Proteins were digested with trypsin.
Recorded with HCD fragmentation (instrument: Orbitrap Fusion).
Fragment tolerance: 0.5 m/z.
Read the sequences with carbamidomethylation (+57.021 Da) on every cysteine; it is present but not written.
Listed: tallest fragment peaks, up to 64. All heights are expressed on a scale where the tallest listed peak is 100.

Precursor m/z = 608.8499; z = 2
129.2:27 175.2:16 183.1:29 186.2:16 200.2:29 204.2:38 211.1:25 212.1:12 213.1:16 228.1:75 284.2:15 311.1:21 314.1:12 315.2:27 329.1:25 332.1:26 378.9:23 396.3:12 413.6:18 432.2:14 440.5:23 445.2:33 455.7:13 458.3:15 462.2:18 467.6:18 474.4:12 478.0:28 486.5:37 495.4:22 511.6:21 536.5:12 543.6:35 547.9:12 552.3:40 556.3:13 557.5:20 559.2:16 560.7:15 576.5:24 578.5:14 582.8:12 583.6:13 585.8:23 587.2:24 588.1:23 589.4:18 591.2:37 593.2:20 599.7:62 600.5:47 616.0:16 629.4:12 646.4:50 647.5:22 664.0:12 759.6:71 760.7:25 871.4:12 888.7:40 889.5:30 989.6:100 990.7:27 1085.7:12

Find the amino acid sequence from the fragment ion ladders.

The precursor m/z of 608.8499 at charge 2+ translates to a neutral mass of 1215.685 Da.

y ladder, starting at 19.018 for water plus a proton, read from the C-terminus:
y2 204.2: +185.2 = a gap that may be A + N, or G + K/Q (this step gives no order)
y3 332.1: +127.9 = K/Q
y4 445.2: +113.1 = L/I
y5 559.2: +114.0 = N
y6 646.4: +87.2 = S
y7 759.6: +113.2 = L/I
y8 888.7: +129.1 = E
y9 989.6: +100.9 = T
Difference between MH+ and the last y ion: 227.1 = a gap that may be A + R, or K/Q + V, or L/I + N (this step gives no order)

b ladder (N-terminus first), start = proton (1.007):
b2 228.1: +227.1 = a gap that may be A + R, or K/Q + V, or L/I + N (this step gives no order)
b3 329.1: +101.0 = T
b4 458.3: +129.2 = E

What the steps support is [227.1 Da]TELSNL(K/Q)[185.2 Da]; they leave the rest open. Mass does not tell L from I, so L stands for either.

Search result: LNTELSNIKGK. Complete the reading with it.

LN weighs 227.127, for the gap of 227.1.
GK weighs 185.116, for the gap of 185.2.
Calculated mass 1215.682 Da; observed 1215.685 Da.

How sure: very strong
Assignments: y1-H2O = 129.2 | y2-H2O = 186.2 | a2 = 200.2 | y2 = 204.2 | b2-NH3 = 211.1 | b2 = 228.1 | b3-H2O = 311.1 | y3-H2O = 314.1 | b3 = 329.1 | y3 = 332.1 | y4 = 445.2 | b4 = 458.3 | y9++ = 495.4 | y10++ = 552.3 | y5 = 559.2 | parent-H2O++ = 599.7 | y6 = 646.4 | y6 isotope = 647.5 | y7 = 759.6 | y7 isotope = 760.7 | y8 = 888.7 | y9 = 989.6 | y9 isotope = 990.7